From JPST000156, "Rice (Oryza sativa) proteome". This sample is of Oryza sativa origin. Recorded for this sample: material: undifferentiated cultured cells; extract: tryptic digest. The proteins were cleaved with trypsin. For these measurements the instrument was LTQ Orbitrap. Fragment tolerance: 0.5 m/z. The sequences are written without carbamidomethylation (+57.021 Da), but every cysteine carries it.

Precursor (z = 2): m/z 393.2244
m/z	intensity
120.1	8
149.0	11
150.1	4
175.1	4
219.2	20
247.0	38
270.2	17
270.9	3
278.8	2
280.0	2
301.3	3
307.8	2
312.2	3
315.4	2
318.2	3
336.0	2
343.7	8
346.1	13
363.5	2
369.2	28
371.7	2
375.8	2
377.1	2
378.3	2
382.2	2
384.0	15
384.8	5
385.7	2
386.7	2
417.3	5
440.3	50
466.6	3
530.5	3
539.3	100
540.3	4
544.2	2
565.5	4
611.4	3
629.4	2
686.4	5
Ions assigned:
y1 +R	175.1
y2 +H	312.2
y3 +G	369.2
y4 +A	440.3
y5 +V	539.3
y5²⁺	270.2
y6 +F	686.4
y6²⁺	343.7
b2 +VF	247.0
b3 +V	346.1
b4 +A	417.3
b6 +GH	611.4
a2	219.2
a3	318.2
precursor-H2O²⁺	384.0
immonium F	120.1
y5 13C	540.3
Possible peptides: {"VFVAGHR": "99%"}
Mods: none
Molecular formula: C36H56N12O8
Theoretical neutral mass: 784.4344 Da
Error: -0.2 ppm
Bonds covered: 6 of 6
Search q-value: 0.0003
Source protein: Probable GDP-L-fucose synthase 1 (Os06g0652400, Q67WR2)
Location: 21-27
Species: Oryza sativa
Neutral mass: 784.434 Da